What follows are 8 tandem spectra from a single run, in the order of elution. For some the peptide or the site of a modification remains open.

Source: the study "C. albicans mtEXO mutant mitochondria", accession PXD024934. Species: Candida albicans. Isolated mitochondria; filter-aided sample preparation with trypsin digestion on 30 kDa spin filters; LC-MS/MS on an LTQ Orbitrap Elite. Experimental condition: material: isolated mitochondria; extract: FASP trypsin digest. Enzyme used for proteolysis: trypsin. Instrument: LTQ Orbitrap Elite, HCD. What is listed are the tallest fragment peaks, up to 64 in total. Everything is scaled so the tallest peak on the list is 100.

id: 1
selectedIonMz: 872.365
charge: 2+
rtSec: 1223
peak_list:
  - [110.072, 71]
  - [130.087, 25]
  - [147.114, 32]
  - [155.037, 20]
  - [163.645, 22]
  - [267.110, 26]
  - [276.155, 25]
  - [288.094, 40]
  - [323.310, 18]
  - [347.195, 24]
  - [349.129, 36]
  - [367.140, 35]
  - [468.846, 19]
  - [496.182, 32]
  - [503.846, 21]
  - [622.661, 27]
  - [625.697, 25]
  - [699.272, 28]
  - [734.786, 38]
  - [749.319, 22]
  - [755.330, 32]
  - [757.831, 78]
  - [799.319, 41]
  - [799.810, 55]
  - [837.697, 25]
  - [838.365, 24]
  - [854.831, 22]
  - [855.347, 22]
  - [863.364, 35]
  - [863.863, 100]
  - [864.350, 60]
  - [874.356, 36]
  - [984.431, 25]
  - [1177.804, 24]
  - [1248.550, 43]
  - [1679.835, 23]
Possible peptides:
* NDHENEIHEQEAEK, carrying a sodium ion in place of a proton (+21.982 Da) at an undetermined site (90%)
Fragment ions:
y1: 147.114
y2: 276.155
y3: 347.195
y6: 755.330
y10: 1248.550
y12^2: 757.831
b3: 367.140
b4: 496.182
b11^2: 699.272
b12^2: 734.786
b13^2: 799.319
y1-NH3: 130.087
y7-H2O: 874.356
y12-NH3^2: 749.319
b3-H2O: 349.129
parent-H2O^2: 863.364
parent-NH3^2: 863.863
internal-HE: 267.110
immonium H: 110.072

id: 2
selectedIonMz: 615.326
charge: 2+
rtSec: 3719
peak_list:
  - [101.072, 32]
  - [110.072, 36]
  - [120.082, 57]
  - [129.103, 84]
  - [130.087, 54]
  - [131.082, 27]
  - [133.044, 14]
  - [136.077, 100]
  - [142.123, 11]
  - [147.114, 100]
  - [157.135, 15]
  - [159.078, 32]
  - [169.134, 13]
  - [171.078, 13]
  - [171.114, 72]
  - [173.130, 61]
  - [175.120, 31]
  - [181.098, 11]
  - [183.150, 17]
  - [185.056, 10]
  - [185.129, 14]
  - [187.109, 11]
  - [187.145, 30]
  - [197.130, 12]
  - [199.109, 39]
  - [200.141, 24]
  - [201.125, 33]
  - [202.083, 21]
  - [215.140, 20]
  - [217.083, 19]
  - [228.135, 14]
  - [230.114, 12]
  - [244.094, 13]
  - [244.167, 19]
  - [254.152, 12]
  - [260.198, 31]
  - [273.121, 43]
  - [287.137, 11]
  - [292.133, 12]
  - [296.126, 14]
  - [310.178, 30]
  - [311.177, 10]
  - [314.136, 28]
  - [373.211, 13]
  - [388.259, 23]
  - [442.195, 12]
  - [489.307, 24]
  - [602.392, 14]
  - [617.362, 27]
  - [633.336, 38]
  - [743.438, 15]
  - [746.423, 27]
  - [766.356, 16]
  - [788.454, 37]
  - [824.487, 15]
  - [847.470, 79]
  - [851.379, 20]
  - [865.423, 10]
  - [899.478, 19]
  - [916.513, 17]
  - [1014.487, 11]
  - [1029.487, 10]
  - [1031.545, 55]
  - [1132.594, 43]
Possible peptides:
* PTDQGELTGALK (99%)
Modified residues: none
Fragment ions:
y1: 147.114
y2: 260.198
y4: 388.259
y5: 489.307
y6: 602.392
y8: 788.454
y9: 916.513
y10: 1031.545
y11: 1132.594
b2: 199.109
b3: 314.136
b4: 442.195
y1-H2O: 129.103
y1-NH3: 130.087
b2-H2O: 181.098
b3-H2O: 296.126
a2: 171.114
internal-TGA: 230.114
immonium Q: 101.072

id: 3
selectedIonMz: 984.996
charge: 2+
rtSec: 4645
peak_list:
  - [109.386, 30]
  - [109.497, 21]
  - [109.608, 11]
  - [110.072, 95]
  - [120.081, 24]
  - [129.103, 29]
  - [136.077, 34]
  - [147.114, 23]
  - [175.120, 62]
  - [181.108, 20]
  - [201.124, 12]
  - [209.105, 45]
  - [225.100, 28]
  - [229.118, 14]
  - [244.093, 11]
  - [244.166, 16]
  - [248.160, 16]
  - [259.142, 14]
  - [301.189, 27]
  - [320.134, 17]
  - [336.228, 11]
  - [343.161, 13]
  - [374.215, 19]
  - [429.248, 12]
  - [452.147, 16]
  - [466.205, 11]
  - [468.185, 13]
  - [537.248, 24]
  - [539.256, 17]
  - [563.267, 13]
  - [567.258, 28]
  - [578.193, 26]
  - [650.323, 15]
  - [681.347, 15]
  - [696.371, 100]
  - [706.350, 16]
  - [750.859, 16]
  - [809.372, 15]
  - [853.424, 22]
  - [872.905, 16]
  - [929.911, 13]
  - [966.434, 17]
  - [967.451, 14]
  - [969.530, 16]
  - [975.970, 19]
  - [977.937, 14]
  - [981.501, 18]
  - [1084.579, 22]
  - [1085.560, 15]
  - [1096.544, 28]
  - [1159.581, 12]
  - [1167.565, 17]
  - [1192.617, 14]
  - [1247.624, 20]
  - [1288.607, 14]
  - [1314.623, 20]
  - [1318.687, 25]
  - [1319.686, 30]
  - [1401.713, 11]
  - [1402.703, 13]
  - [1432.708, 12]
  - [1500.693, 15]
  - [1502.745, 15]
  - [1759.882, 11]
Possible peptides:
* HSENVLELNQQIDEATK via the M+1 peak (80%)
* none of these (20%)
Fragment ions:
y1: 147.114
y2: 248.160
y5: 563.267
y10: 1159.581
y12: 1401.713
b2: 225.100
b4: 468.185
b5: 567.258
b7: 809.372
y1-H2O: 129.103
y3-H2O: 301.189
b13-H2O: 1502.745
a5: 539.256
parent-NH3^2: 975.970
internal-ENV: 343.161
immonium H: 110.072

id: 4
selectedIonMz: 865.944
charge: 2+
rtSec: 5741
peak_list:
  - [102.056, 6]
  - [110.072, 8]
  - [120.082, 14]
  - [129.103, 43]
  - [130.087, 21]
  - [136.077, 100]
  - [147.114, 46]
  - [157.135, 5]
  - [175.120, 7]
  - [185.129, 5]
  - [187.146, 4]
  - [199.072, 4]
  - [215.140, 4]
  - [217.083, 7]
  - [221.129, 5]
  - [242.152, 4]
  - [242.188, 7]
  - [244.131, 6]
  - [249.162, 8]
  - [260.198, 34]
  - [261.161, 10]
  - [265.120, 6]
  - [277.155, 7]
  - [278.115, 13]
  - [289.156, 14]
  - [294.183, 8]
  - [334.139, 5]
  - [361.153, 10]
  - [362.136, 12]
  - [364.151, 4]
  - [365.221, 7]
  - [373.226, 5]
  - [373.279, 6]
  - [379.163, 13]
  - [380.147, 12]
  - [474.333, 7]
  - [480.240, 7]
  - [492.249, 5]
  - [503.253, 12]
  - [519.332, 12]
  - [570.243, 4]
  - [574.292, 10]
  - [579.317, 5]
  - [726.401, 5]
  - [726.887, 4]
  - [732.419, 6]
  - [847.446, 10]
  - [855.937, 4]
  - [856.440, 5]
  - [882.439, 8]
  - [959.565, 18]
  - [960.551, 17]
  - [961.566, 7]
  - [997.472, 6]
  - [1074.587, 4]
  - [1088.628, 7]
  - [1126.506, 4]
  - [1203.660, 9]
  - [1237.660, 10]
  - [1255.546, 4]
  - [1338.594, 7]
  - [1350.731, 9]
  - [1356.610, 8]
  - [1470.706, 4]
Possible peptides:
* GGYTFDKLDEETILK via the M+2 peak (99%)
Modified residues: none
Fragment ions:
y1: 147.114
y2: 260.198
y3: 373.279
y4: 474.333
y6: 732.419
y7: 847.446
y9: 1088.628
y10: 1203.660
y11: 1350.731
y12^2: 726.401
b3: 278.115
b4: 379.163
b8: 882.439
b9: 997.472
b10: 1126.506
b11: 1255.546
b12: 1356.610
y1-H2O: 129.103
y1-NH3: 130.087
y2-H2O: 242.188
b4-H2O: 361.153
b12-H2O: 1338.594
parent-H2O^2: 855.937
parent-NH3^2: 856.440
internal-TI-CO: 187.146
internal-TI: 215.140
internal-DK: 244.131
internal-YT: 265.120
internal-TFD: 364.151
internal-TFDK: 492.249
immonium E: 102.056
immonium F: 120.082
immonium Y: 136.077

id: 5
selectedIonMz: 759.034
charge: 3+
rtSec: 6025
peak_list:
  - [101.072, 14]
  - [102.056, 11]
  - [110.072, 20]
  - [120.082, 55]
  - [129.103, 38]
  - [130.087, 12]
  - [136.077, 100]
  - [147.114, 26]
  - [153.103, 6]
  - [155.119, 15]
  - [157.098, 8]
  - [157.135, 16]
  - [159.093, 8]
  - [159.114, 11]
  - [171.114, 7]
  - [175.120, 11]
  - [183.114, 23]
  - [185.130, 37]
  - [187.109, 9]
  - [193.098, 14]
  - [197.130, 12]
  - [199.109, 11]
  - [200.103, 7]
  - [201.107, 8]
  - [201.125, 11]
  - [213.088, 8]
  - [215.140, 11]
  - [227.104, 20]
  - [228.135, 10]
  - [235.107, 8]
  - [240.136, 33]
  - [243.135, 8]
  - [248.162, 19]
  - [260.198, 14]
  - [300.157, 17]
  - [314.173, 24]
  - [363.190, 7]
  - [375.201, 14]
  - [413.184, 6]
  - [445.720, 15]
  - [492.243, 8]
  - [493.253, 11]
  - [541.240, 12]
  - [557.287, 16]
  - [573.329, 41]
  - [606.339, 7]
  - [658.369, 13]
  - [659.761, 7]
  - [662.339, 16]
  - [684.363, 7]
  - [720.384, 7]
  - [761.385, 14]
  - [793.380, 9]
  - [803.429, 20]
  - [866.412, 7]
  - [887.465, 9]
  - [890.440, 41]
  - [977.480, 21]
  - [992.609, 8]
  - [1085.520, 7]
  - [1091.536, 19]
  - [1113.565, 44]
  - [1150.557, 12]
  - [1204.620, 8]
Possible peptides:
* LNQHINSLDDFSPMSADELK via the M+1 peak (99%)
Modified residues: none
Fragment ions:
y1: 147.114
y2: 260.198
y6: 662.339
y7: 793.380
y8: 890.440
y8^2: 445.720
b2: 228.135
b4: 493.253
b5: 606.339
b6: 720.384
b10: 1150.557
y1-H2O: 129.103
y1-NH3: 130.087
immonium Q: 101.072
immonium E: 102.056
immonium H: 110.072
immonium F: 120.082

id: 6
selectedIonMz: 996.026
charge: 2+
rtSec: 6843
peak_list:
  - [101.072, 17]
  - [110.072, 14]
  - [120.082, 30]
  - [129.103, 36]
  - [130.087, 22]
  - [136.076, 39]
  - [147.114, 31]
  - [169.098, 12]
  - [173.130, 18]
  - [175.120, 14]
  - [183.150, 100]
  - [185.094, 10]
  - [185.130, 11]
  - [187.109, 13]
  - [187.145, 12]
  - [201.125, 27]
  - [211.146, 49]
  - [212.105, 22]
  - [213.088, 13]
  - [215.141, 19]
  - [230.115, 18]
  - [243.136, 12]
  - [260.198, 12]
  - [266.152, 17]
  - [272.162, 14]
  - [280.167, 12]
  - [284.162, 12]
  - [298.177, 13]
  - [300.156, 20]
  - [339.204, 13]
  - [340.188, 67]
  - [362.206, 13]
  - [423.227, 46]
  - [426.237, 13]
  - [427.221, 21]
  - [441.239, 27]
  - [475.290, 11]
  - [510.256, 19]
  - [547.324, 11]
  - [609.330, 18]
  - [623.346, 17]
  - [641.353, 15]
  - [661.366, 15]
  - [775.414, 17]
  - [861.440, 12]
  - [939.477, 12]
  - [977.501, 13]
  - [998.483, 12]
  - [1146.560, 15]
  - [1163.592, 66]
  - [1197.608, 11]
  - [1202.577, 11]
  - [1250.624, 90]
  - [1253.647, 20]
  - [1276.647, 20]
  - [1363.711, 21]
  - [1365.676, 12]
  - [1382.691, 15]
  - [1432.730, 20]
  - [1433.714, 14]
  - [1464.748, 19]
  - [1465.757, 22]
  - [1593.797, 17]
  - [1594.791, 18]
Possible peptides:
* VSPIETISPYQNNWTIK via the M+1 peak (99%)
Modified residues: none
Fragment ions:
y1: 147.114
y2: 260.198
y4: 547.324
y5: 661.366
y6: 775.414
y9: 1163.592
y10: 1250.624
y11: 1363.711
y12: 1464.748
y13: 1593.797
b2: 187.109
b3: 284.162
y1-H2O: 129.103
y1-NH3: 130.087
y9-NH3: 1146.560
b2-H2O: 169.098
b3-H2O: 266.152
b6-H2O: 609.330
internal-SPI-H2O: 280.167
internal-SPI: 298.177
internal-PIE: 340.188
internal-SPIE: 427.221
internal-PIET: 441.239
internal-PIETIS: 641.353
immonium Q: 101.072
immonium Y: 136.076
y12 13C: 1465.757
y13 13C: 1594.791

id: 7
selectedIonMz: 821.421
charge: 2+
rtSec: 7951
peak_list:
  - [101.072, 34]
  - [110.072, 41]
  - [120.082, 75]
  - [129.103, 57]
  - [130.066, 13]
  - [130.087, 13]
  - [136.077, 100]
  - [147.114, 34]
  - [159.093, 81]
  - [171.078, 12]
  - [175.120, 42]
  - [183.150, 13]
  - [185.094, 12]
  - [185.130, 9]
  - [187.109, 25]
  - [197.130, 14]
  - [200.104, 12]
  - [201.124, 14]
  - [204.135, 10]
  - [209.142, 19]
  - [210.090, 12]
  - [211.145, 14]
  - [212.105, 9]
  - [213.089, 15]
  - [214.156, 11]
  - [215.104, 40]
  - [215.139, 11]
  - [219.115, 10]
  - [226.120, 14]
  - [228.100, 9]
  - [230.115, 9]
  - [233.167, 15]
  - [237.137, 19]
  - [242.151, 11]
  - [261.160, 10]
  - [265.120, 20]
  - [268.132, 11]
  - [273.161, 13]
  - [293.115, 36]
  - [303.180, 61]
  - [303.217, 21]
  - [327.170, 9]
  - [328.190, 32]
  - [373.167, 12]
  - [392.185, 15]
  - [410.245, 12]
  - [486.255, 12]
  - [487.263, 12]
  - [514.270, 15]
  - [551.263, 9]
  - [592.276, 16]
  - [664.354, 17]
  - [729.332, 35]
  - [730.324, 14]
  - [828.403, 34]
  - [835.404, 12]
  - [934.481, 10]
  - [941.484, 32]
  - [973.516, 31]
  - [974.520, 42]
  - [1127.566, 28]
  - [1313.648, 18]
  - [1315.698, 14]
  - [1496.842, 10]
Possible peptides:
* DVIWWLVHSSDQR via the M+1 peak (99%)
Modified residues: none
Fragment ions:
y1: 175.120
y2: 303.180
y5: 592.276
y6: 729.332
y7: 828.403
y8: 941.484
y9: 1127.566
y10: 1313.648
b2: 215.104
b3: 328.190
b4: 514.270
a2: 187.109
internal-IWW: 486.255
immonium Q: 101.072
immonium H: 110.072
immonium W: 159.093

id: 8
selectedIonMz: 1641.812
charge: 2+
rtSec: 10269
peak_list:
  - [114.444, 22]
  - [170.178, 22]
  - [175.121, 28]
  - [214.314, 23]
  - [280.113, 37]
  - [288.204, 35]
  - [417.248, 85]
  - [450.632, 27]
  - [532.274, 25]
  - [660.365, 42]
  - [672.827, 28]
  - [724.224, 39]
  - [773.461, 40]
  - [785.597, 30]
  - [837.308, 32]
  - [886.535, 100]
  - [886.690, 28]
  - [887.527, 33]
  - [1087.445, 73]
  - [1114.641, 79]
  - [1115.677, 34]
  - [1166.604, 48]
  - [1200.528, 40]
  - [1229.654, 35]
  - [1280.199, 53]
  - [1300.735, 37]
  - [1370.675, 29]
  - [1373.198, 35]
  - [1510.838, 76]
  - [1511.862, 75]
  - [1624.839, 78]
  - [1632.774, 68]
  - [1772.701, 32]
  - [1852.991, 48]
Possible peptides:
* C[+57.0215]FDDADIIHINDEVNPIADLDIIKDELR via the M+1 peak (95%)
Modified residues: carbamidomethylation on C1
Fragment ions:
y1: 175.121
y2: 288.204
y3: 417.248
y4: 532.274
y5: 660.365
y6: 773.461
y7: 886.535
y9: 1114.641
y10: 1229.654
y11: 1300.735
y13: 1510.838
y16: 1852.991
y20^2: 1166.604
b6: 724.224
b7: 837.308
b9: 1087.445
b10: 1200.528
a2: 280.113
parent-NH3^2: 1632.774